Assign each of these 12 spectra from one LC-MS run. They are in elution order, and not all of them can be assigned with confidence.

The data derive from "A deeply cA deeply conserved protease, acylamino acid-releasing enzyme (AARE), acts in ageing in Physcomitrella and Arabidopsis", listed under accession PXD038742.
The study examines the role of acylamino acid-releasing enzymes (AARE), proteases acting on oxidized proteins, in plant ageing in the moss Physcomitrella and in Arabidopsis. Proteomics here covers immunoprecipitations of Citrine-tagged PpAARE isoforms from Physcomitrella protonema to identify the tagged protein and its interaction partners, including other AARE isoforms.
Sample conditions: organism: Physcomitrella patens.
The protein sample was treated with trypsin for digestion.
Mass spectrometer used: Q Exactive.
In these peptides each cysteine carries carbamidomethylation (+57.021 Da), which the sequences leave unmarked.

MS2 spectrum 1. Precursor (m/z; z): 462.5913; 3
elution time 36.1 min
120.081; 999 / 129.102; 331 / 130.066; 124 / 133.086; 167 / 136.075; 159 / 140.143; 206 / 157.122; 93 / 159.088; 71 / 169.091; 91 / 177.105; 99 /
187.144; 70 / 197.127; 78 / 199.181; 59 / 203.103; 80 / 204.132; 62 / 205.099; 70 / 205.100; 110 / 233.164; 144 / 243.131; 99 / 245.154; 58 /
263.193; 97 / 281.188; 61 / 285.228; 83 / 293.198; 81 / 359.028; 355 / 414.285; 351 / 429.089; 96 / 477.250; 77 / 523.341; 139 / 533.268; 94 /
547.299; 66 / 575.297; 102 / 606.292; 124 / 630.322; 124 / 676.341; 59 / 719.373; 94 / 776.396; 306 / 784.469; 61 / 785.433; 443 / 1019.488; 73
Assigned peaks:
y5	575.297
y7 +PI	785.433
a2	233.164
immonium F	120.081
Likeliest peptide: IFPDKPITMRPA
Probability: 0.55

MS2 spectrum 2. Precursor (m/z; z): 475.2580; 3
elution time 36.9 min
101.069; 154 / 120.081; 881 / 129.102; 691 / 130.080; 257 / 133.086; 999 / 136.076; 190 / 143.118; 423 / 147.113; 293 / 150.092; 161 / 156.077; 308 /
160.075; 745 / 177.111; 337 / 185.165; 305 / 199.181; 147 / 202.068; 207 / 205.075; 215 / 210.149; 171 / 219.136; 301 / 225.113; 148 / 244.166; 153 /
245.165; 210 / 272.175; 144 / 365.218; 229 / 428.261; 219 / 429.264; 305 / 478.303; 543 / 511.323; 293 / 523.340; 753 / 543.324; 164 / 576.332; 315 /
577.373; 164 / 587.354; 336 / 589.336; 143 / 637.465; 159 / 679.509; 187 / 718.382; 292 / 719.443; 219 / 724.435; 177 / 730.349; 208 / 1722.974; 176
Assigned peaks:
y1 +K	147.113
y3 +AF	365.218
y4 +L	478.303
y6 +IQ	719.443
y1-H2O	129.102
y5-NH3	589.336
immonium F	120.081
Likeliest peptide: M[Oxidation]SNVEKIQLAFK
Probability: 0.80

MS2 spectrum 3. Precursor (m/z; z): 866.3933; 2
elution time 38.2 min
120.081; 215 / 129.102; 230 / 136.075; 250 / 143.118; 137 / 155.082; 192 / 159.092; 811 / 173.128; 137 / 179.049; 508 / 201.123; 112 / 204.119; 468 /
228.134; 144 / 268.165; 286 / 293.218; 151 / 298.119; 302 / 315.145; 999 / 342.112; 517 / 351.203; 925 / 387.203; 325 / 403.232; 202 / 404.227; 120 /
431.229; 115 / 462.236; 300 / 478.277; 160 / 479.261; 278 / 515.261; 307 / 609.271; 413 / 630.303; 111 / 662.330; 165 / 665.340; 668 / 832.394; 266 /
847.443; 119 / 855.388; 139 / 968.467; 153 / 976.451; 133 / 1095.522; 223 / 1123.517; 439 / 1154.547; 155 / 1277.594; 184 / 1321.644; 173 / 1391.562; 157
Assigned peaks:
y1 +C	179.049
y2 +Y	342.112
y5 +PGL	609.271
y12	1391.562
b4	478.277
b9	976.451
b10 +F	1123.517
b12 +PG	1277.594
a10	1095.522
int(PGL)	268.165
int(PGLY)	431.229
immonium F	120.081
immonium Y	136.075
Likeliest peptide: IVQHPDNDGFPGLYC
Probability: 0.99
Calculated monoisotopic mass: 1730.7723 Da; Cleavages seen: 7 of 14; Peptide ends: one end was not made by the enzyme; Order not fixed by the main ion series: I1-Q3, P5-G9, P11-G12

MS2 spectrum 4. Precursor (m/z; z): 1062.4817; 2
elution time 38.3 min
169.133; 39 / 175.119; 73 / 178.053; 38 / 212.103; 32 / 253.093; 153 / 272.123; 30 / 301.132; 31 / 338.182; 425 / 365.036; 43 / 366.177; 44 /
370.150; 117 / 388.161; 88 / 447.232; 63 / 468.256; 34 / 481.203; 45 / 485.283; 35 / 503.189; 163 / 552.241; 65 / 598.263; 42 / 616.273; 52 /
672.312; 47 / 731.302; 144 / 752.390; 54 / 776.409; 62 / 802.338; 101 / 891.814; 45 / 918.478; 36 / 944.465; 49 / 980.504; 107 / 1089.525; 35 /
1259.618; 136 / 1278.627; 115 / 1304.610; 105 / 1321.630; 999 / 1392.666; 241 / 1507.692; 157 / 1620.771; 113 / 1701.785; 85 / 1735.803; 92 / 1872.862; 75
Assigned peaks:
y1 +R	175.119
y2 +Y	338.182
y6	752.390
y8 +EV	980.504
y11 +PED	1321.630
y12 +A	1392.666
y13 +D	1507.692
y14 +L	1620.771
y15 +D	1735.803
y16 +H	1872.862
b3 +SYH	388.161
b4 +D	503.189
b5 +L	616.273
b6 +D	731.302
b7 +A	802.338
y11-NH3	1304.610
b3-H2O	370.150
b5-H2O	598.263
int(HD)	253.093
int(YH)	301.132
int(HDL)	366.177
int(HDLD)	481.203
Likeliest peptide: SYHDLDAPEDEVSVIDYR at M+1
Probability: 0.99
Calculated monoisotopic mass: 2121.9491 Da; Cleavages seen: 10 of 17; Order not fixed by the main ion series: S1-Y2, P8-D10, E11-V12, S13-D16

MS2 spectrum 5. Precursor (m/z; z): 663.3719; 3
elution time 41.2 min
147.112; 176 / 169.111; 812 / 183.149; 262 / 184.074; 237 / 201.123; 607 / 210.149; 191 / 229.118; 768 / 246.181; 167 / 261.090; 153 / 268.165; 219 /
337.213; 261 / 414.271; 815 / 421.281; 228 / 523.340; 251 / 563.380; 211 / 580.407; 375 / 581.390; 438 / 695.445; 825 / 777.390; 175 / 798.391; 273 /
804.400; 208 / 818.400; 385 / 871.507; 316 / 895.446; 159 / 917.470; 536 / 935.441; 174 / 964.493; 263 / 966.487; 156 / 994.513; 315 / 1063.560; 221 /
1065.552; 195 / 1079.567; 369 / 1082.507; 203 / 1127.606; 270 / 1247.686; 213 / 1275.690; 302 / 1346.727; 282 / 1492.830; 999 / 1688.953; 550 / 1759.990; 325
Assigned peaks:
y1 +K	147.112
y2 +V	246.181
y4 +PA	414.271
y7 +PAL	695.445
y14	1492.830
y16 +PV	1688.953
y17 +A	1759.990
b2 +VE	229.118
a2	201.123
int(APV)	268.165
Likeliest peptide: VEAPVPGRDCLVPALPAVK
Probability: 0.90
Calculated monoisotopic mass: 1987.0925 Da; Cleavages seen: 7 of 18; Peptide ends: one end was not made by the enzyme; Order not fixed by the main ion series: V1-E2, P4-V5, P6-V12, P13-L15, P16-A17

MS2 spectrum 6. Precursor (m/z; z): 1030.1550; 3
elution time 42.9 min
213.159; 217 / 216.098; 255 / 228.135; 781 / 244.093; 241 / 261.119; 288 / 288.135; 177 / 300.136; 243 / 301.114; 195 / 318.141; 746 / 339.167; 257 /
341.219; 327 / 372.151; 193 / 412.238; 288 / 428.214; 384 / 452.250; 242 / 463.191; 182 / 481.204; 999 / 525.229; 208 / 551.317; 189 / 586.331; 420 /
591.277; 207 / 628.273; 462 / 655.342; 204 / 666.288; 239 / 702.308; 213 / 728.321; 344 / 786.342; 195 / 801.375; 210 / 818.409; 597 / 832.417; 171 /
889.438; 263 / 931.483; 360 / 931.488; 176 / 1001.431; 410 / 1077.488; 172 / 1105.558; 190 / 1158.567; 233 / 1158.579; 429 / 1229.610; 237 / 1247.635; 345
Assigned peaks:
y3 +GGQ	261.119
y4 +G	318.141
y5 +Y	481.204
y6 +F	628.273
y8 +GT	786.342
y10 +SQ	1001.431
b2 +VQ	228.135
b3 +L	341.219
b6 +ADQ	655.342
b7 +Y	818.409
b8 +L	931.488
b10 +SS	1105.558
b12 +AA	1247.635
y3-NH3	244.093
y4-NH3	301.114
b7-NH3	801.375
b11-H2O	1158.579
b12-H2O	1229.610
int(SQ)	216.098
int(DANA)	372.151
int(QLAD)	428.214
Likeliest peptide: VQLADQYLSSAALGDANADAISQGTFYGGGQ
Probability: 0.90
Calculated monoisotopic mass: 3087.4421 Da; Cleavages seen: 13 of 30; Peptide ends: one end was not made by the enzyme; Order not fixed by the main ion series: V1-Q2, A4-Q6, L13-I21, S22-Q23, G24-T25, G29-Q31

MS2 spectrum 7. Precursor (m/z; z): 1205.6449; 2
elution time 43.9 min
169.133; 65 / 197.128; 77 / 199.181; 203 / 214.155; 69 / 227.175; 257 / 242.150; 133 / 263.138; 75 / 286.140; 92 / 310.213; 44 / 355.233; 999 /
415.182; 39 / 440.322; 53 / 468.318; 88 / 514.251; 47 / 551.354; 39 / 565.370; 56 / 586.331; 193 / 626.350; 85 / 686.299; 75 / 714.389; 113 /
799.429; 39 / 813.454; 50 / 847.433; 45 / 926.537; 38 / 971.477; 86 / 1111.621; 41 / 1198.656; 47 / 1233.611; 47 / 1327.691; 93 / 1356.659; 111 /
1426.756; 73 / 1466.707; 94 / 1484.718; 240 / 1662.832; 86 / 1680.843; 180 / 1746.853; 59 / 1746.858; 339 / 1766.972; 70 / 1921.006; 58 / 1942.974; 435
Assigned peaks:
y2 +PF	263.138
y8	847.433
y12	1233.611
y17	1746.853
y19 +PV	1942.974
b2 +II	227.175
b3 +Q	355.233
b4 +I	468.318
b5 +P	565.370
a2	199.181
a4	440.322
int(PV-CO)	169.133
int(PV)	197.128
int(IQ-CO)	214.155
int(IQ)	242.150
int(PST)	286.140
int(IPV)	310.213
int(PSTE)	415.182
int(PSTEV)	514.251
Likeliest peptide: IIQIPVPSTEVGDTLAEGAKQPF
Probability: 0.90
Calculated monoisotopic mass: 2409.2791 Da; Cleavages seen: 8 of 22; Peptide ends: one end was not made by the enzyme; Order not fixed by the main ion series: P7-V11, G12-L15, A16-Q21, P22-F23

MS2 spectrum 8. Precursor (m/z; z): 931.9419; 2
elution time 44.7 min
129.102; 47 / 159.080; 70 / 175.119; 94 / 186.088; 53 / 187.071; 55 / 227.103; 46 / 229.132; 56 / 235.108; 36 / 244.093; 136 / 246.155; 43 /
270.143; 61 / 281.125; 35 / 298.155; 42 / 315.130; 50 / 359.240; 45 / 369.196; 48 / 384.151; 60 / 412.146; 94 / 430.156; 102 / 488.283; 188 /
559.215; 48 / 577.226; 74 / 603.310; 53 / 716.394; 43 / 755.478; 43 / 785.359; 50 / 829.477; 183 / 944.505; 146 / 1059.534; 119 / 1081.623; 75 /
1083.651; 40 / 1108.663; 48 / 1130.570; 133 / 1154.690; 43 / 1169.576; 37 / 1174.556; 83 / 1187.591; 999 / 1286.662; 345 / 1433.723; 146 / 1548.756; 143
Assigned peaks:
y1 +R	175.119
y2 +A	246.155
y3 +I	359.240
y4 +E	488.283
y5 +D	603.310
y6 +I	716.394
y7 +L	829.477
y8 +D	944.505
y9 +D	1059.534
y10 +A	1130.570
y11 +G	1187.591
y12 +V	1286.662
y13 +F	1433.723
y14 +D	1548.756
b2 +N[Deamidated]A	187.071
b3 +G	244.093
b4 +A	315.130
b5 +D	430.156
b6 +F	577.226
y2-NH3	229.132
y11-H2O	1169.576
b5-H2O	412.146
b6-H2O	559.215
Likeliest peptide: N[Deamidated]AGADFVGADDLIDEIAR
Probability: 0.95
Calculated monoisotopic mass: 1861.8694 Da; Cleavages seen: 16 of 17; Order not fixed by the main ion series: N1-A2

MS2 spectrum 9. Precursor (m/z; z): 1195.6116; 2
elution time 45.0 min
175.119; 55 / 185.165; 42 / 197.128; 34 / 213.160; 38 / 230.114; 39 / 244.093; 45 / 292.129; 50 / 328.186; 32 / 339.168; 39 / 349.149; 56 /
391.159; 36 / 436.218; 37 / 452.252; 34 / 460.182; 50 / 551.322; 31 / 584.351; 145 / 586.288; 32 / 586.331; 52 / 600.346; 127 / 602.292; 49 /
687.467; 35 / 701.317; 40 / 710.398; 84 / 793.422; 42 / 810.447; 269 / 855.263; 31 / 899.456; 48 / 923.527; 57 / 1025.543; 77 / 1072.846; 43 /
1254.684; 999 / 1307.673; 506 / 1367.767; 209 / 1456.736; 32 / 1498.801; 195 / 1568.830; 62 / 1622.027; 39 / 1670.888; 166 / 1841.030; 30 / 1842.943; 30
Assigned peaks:
y1 +R	175.119
y5	584.351
y7 +PE	810.447
y8 +I	923.527
y11 +PSF	1254.684
y12 +L	1367.767
y13 +M	1498.801
y15 +TA	1670.888
y7-NH3	793.422
b4-H2O	460.182
b6-H2O	701.317
int(QT)	230.114
int(YQ)	292.129
int(GYQ)	349.149
Likeliest peptide: EGYQLQTAMLPSFIPEPLAQR at M+1
Probability: 0.85
Calculated monoisotopic mass: 2388.2148 Da; Cleavages seen: 8 of 20; Order not fixed by the main ion series: E1-Q6, T7-A8, P11-F13, P15-E16, P17-Q20

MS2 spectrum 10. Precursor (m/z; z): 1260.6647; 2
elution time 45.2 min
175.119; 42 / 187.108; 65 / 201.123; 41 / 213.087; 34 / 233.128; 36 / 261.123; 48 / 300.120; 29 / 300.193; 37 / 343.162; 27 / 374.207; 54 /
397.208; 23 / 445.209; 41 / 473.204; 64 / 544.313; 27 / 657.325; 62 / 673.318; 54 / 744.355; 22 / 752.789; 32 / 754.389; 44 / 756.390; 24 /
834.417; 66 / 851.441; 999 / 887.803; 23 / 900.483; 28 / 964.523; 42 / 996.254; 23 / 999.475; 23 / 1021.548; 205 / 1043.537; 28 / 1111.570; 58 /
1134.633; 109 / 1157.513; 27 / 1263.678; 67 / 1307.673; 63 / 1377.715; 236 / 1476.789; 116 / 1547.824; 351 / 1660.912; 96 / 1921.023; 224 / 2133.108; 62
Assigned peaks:
y1 +R	175.119
y6	754.389
y7 +P	851.441
y8 +I	964.523
y9 +G	1021.548
y10 +I	1134.633
y11 +E	1263.678
y12 +N	1377.715
y13 +V	1476.789
y14 +A	1547.824
y15 +I	1660.912
y17 +PY	1921.023
y19 +PD	2133.108
b2 +SV	187.108
b3 +I	300.193
b10	1043.537
y7-NH3	834.417
int(IS)	201.123
int(PD)	213.087
int(PY-CO)	233.128
int(PY)	261.123
int(SPD)	300.120
int(VNE)	343.162
int(PYI)	374.207
int(PDPY)	473.204
int(PYIAV)	544.313
int(PDPYIA)	657.325
Likeliest peptide: SVISPDPYIAVNEIGIPPYFATR at M+1
Probability: 0.99
Calculated monoisotopic mass: 2518.3108 Da; Cleavages seen: 15 of 22; Order not fixed by the main ion series: S1-V2, P5-D6, P7-Y8, P18-T22

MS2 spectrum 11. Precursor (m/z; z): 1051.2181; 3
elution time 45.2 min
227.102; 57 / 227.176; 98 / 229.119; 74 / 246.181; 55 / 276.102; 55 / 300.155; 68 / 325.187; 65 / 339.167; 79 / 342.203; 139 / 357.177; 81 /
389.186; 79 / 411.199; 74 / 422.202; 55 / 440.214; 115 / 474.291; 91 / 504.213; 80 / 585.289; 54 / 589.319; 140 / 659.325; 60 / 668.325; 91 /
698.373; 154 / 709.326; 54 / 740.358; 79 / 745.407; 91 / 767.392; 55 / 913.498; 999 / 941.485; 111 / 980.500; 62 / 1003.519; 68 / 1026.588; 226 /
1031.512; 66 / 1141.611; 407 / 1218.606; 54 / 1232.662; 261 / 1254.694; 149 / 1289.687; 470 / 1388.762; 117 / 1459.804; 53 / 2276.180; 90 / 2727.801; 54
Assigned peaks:
y2 +VK	246.181
y4 +VE	474.291
y5 +D	589.319
y7 +GV	745.407
y9 +PA	913.498
y10 +L	1026.588
y11 +D	1141.611
y12 +L	1254.694
b2 +LI	227.176
b3 +D	342.203
b6 +LEN	698.373
b9 +PNA	980.500
y23-NH3(2+)	1218.606
int(ID)	229.119
int(M[Oxidation]Q)	276.102
int(IDA)	300.155
int(PAGV)	325.187
int(LEN-H2O)	339.167
int(LEN)	357.177
int(LM[Oxidation]Q)	389.186
int(PNAQ)	411.199
int(PAGVD)	440.214
int(M[Oxidation]QLD)	504.213
Likeliest peptide: LIDLENPNAQTIDALM[Oxidation]QLDLPAGVDVEVK at M+1
Probability: 0.90
Calculated monoisotopic mass: 3149.6166 Da; Cleavages seen: 12 of 28; Order not fixed by the main ion series: L4-N6, P7-A9, Q10-Q17, P21-A22, G23-V24, V26-E27, V28-K29

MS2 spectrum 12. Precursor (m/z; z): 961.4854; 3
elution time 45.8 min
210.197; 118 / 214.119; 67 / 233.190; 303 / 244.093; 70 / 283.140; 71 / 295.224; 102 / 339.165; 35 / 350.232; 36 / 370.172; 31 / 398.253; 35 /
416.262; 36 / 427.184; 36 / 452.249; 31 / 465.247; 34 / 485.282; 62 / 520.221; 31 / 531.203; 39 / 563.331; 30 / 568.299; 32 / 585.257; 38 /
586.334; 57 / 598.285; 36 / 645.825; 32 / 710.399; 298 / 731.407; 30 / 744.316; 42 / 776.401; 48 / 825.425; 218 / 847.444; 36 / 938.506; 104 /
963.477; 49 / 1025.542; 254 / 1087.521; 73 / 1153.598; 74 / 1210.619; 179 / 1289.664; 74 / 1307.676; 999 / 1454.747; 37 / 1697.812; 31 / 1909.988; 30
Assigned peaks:
y4	416.262
y5 +F	563.331
y6 +F	710.399
y7 +D	825.425
y8 +I	938.506
y9 +S	1025.542
y10 +Q	1153.598
y11 +G	1210.619
y12 +P	1307.676
y13 +F	1454.747
y15 +DQ	1697.812
y17 +LV	1909.988
b2 +NV	214.119
b5 +SDD	531.203
b7 +NV	744.316
y4-H2O	398.253
y10-H2O(2+)	568.299
y12-H2O	1289.664
y12-NH3(2+)	645.825
b3-H2O	283.140
int(DQ)	244.093
int(PGQS)	370.172
int(PGQSID)	598.285
Likeliest peptide: NVSDDNVTKLVDQFPGQSIDFFGALR
Probability: 0.99
Calculated monoisotopic mass: 2881.4246 Da; Cleavages seen: 15 of 25; Peptide ends: one end was not made by the enzyme; Order not fixed by the main ion series: N1-V2, S3-D5, N6-V7, T8-K9, L10-V11, D12-Q13, G23-R26